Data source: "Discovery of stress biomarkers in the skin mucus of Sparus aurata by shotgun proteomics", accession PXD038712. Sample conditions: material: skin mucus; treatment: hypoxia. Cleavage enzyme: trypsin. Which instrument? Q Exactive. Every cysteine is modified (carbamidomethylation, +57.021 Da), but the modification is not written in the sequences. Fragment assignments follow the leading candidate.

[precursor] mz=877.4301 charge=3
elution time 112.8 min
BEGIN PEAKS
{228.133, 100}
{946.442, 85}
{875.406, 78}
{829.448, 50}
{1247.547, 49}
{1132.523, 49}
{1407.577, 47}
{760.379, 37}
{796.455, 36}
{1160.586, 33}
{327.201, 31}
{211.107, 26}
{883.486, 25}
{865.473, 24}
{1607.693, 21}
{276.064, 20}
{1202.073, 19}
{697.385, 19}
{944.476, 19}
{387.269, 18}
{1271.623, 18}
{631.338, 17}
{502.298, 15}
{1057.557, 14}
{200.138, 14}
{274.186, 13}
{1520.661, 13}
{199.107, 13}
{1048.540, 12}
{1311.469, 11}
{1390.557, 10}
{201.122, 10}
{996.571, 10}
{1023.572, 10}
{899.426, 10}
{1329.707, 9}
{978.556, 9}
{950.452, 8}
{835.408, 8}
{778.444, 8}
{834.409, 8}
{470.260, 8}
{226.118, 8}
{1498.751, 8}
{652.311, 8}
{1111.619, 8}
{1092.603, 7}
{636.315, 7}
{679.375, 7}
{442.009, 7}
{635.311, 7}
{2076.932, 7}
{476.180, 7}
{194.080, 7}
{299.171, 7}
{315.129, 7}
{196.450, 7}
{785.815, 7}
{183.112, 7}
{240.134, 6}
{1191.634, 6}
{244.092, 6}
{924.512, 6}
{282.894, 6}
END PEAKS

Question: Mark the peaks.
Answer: 274.19 is y(2) +VR, 387.27 is y(3) +I, 502.30 is y(4) +D, 631.34 is y(5) +E, 760.38 is y(6) +E, 875.41 is y(7) +D, 946.44 is y(8) +A, 1132.52 is y(9) +W, 1247.55 is y(10) +D, 1407.58 is y(11) +C, 1520.66 is y(12) +L, 1607.69 is y(13) +S, 2076.93 is y(18), 1202.07 is y(21)^2+ +PTK, 228.13 is b(2) +VQ, 924.51 is b(9), 1023.57 is b(10) +V, 1498.75 is b(14), 1390.56 is y(11)-NH3, 211.11 is b(2)-NH3, 1092.60 is b(11)-H2O, 834.41 is b(15)-NH3^2+, 200.14 is a(2), 183.11 is int SL-H2O, 199.11 is int PT, 201.12 is int SL, 226.12 is int QP, 276.06 is int CD, 327.20 is int PTK, 470.26 is int PTTAV, 476.18 is int SLCD

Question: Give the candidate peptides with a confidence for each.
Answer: VQPTKPTTAVSLCDWADEEDIVR, firm

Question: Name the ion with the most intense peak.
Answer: The peak at m/z 228.133 belongs to b(2), i.e. the first 2 residues (VQ), charge 1+.

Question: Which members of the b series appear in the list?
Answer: b2, b9, b10 and b14.

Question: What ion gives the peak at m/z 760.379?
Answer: m/z 760.379 is assigned as y(6), that is, the last 6 residues (EEDIVR), charge 1+.